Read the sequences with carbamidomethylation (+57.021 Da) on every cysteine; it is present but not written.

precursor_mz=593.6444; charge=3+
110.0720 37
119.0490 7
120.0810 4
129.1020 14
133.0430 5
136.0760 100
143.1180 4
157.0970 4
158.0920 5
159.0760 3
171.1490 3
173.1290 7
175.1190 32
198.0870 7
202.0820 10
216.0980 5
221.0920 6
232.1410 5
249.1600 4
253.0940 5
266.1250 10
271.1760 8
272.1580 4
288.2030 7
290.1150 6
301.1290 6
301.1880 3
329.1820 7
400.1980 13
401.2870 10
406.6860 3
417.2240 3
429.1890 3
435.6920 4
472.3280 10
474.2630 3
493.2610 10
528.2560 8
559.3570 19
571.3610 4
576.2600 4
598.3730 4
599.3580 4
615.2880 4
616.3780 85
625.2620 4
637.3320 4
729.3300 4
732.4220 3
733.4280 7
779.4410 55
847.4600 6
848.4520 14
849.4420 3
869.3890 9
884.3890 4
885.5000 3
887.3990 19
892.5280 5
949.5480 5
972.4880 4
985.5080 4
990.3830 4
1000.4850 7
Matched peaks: 175.12: y1 +R; 288.20: y2 +I; 401.29: y3 +L; 472.33: y4 +A; 559.36: y5 +S; 616.38: y6 +G; 779.44: y7 +Y; 892.53: y8 +L; 949.55: y9 +G; 400.20: b3 +VYH; 528.26: b4 +Q; 615.29: b5 +S; 729.33: b6 +N; 887.40: b8 +TG; 1000.49: b9 +L; 158.09: y1-NH3; 271.18: y2-NH3; 598.37: y6-H2O; 406.69: b7-H2O²⁺; 869.39: b8-H2O; 435.69: b8-NH3²⁺; 972.49: a9; 159.08: int TG; 198.09: int QS-H2O; 202.08: int SN; 216.10: int QS; 221.09: int YG; 266.13: int HQ; 272.16: int TGL; 301.13: int YH; 329.18: int GSAL; 429.19: int YHQ; 110.07: H immonium; 136.08: Y immonium
Ranked matches:
1. VYHQSNTGLYGSALIR (confidence 99%)
Molecular formula: C79H123N23O24
Theoretical neutral mass: 1777.9111 Da
Precursor error: +0.1 ppm
Matched intensity: 77%
Cleavages seen: 13 of 15
From protein: Large ribosomal subunit protein bL28m (mrpl24, Q7SC44)
Species: Neurospora crassa
Neutral mass: 1777.911 Da

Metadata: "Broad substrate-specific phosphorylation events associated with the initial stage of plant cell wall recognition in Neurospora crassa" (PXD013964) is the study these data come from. Sample source (organism): Neurospora crassa. The sample: strain: FGSC 2489; genotype: wild type; medium: Vogel's salts, pre-grown on 2% sucrose; treatment: glucomannodextrins; dose: 2 mM; time: 2 minute. The proteins underwent trypsin digestion. Recorded on Q Exactive.